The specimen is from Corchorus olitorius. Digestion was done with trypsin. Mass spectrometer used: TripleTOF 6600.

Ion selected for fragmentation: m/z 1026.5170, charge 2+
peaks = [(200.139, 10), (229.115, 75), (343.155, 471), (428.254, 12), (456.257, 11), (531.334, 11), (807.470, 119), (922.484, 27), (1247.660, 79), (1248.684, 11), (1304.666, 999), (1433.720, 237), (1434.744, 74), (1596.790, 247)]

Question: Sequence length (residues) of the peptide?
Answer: Its length is 18 residues.

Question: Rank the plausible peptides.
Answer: VENLYEGPLDDIYATAIR (confident, 99%)

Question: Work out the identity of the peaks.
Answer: 531.334: y5 | 807.470: y7 | 922.484: y8 | 1247.660: y11 | 1304.666: y12 | 1433.720: y13 | 1596.790: y14 | 229.115: b2 | 343.155: b3 | 456.257: b4 | 428.254: a4 | 1248.684: y11 isotope | 1434.744: y13 isotope

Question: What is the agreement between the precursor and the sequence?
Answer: Calc. m/z 1026.5178, error -0.8 ppm.

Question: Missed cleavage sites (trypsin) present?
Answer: None present.

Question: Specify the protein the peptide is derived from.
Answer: Tr-type G domain-containing protein (COLO4_07381, A0A1R3KK16), residues 351 to 368; the same sequence is also encoded elsewhere (other genes: 1).